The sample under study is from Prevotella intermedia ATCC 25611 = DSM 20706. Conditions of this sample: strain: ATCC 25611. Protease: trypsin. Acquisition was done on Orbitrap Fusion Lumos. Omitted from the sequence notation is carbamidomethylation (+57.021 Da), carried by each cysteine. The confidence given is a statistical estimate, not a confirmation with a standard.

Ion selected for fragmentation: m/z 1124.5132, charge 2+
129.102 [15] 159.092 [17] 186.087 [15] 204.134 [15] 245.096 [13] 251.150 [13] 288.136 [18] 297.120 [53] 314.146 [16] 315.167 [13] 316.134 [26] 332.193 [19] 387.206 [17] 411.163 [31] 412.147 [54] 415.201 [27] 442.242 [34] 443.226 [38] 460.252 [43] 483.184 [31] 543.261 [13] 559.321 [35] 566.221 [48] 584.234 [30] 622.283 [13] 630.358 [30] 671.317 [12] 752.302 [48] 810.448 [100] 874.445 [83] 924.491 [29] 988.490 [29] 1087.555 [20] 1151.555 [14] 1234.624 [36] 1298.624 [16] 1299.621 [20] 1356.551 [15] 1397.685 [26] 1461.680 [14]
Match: QGQDATWYFYNPM(+15.99)AVQQGK
Confidence: secure
PTMs: oxidation on M13; Molecular formula: C101H142N26O31S; Monoisotopic mass: 2247.0055 Da; Precursor error: +2.8 ppm; Explained intensity: 86%; Bonds covered: 12 of 18; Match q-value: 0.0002; Stretches of unproven order: Q1-G2, D4-W7, P12-M13, G18-K19
Interpreted peaks: 810.448 -> y8-64, 874.445 -> y8, 412.147 -> b4-17, 297.120 -> b3-17, 460.252 -> y4, 443.226 -> y4-17, 1234.624 -> y11-64, 559.321 -> y5, 442.242 -> y4-18, 411.163 -> b4-18, 483.184 -> b5-17, 584.234 -> b6-17, 630.358 -> y6, 988.490 -> y9, 924.491 -> y9-64, 415.201 -> internal PM(+15.99)AV, 1397.685 -> y12-64, 316.134 -> internal PM(+15.99)A, 1087.555 -> y10-64, 1299.621 -> y11 M+1, 332.193 -> y3, 288.136 -> internal TW, 159.092 -> Imm-W, 1298.624 -> y11, 314.146 -> b3, 129.102 -> y1-18, 204.134 -> y2, 186.087 -> b2, 1151.555 -> y10, 1461.680 -> y12, 543.261 -> internal PM(+15.99)AVQ, 315.167 -> y3-17, 245.096 -> internal PM(+15.99), 671.317 -> internal PM(+15.99)AVQQ